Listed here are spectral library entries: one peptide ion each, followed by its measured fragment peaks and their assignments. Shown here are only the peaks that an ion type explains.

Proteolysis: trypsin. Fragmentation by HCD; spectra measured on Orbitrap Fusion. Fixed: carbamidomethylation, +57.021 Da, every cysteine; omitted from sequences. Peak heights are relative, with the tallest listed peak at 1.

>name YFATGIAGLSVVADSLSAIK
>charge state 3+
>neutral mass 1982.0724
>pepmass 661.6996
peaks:
(171.1117, 0.14) "internal GI", (201.1221, 0.28) "y(4)-17(2+)", (240.1327, 0.17) "internal GLS-18", (258.1431, 0.09) "internal GLS", (260.1952, 0.15) "y(2)",
(283.1423, 0.58) "a(2)", (311.1370, 0.29) "b(2)", (329.1801, 0.12) "internal AGLS", (331.2321, 0.11) "y(3)", (382.1740, 0.12) "b(3)",
(418.2633, 0.28) "y(4)", (531.3467, 0.10) "y(5)", (618.3780, 0.25) "y(6)", (733.4048, 0.59) "y(7)", (804.4410, 1.00) "y(8)",
(903.5081, 0.97) "y(9)", (1062.5542, 0.10) "b(11)-18"
Match confidence: confident, 98%

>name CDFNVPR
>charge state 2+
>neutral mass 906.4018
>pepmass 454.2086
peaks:
(120.0801, 0.82) "Imm-F", (133.0423, 0.52) "a(1)", (175.1179, 0.42) "y(1)", (248.0686, 0.14) "a(2)", (255.1439, 0.37) "y(2)-17",
(258.0530, 0.08) "b(2)-18", (262.1174, 0.13) "internal FN", (272.1704, 1.00) "y(2)", (276.0635, 0.60) "b(2)", (371.2383, 0.37) "y(3)",
(423.1313, 0.14) "b(3)", (468.2544, 0.15) "y(4)-17", (485.2808, 0.66) "y(4)", (632.3484, 0.96) "y(5)", (747.3747, 0.43) "y(6)"
Match confidence: confident, 99%